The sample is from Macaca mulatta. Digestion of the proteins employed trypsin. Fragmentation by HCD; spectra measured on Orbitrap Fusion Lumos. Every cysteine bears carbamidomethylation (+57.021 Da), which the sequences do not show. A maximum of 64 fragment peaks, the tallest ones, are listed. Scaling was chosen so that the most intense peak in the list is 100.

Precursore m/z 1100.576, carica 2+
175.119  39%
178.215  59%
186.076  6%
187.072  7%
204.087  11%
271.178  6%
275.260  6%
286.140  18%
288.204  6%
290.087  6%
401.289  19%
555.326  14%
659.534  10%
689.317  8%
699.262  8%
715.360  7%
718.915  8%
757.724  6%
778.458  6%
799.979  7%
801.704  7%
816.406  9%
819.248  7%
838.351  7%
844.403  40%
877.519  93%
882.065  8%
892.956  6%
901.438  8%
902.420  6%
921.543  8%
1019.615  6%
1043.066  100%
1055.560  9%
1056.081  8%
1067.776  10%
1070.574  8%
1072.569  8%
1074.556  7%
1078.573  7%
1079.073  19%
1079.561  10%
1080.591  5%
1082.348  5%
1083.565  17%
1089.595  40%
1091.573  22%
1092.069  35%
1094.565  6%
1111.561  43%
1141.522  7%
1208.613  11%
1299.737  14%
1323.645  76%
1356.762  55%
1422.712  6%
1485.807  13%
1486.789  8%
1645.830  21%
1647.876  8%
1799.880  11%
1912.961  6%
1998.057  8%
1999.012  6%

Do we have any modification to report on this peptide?
No.

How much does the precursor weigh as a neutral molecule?
2199.137 Da, obtained as 2 × (m/z − 1.00728).

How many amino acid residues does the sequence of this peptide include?
Residues: 19.

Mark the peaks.
y1 = 175.119, b2 = 187.072, y2-NH3 = 271.178, b3 = 286.140, y2 = 288.204, y3 = 401.289, b5 = 555.326, internal-PDVTFE = 689.317, b6 = 715.360, y6 = 778.458, a7 = 816.406, b7 = 844.403, y7 = 877.519, y15-NH3++ = 892.956, y18++ = 1043.066, y9-NH3 = 1072.569, a10 = 1083.565, y9 = 1089.595, parent-H2O++ = 1091.573, parent-NH3++ = 1092.069, b10 = 1111.561, b11 = 1208.613, y11 = 1299.737, b12 = 1323.645, y12 = 1356.762, b13 = 1422.712, y13 = 1485.807, y14 = 1645.830, b16 = 1799.880, b17 = 1912.961

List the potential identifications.
DAVLRCEGPIPDVTFELLR
Certainty: 0.99

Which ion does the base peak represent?
m/z 1043.066 is assigned as y18++, that is, the last 18 residues (AVLRCEGPIPDVTFELLR), charge 2+.

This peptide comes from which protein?
Alpha-1-B glycoprotein (A1BG, F7FJQ0), residues 471 to 489 (shared; other genes: 1).

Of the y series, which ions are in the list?
y1, y2, y3, y6, y7, y9, y11, y12, y13, y14 and y18.

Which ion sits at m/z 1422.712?
The ion observed at m/z 1422.712 is b13. It represents the first 13 residues (DAVLRCEGPIPDV), charge 1+.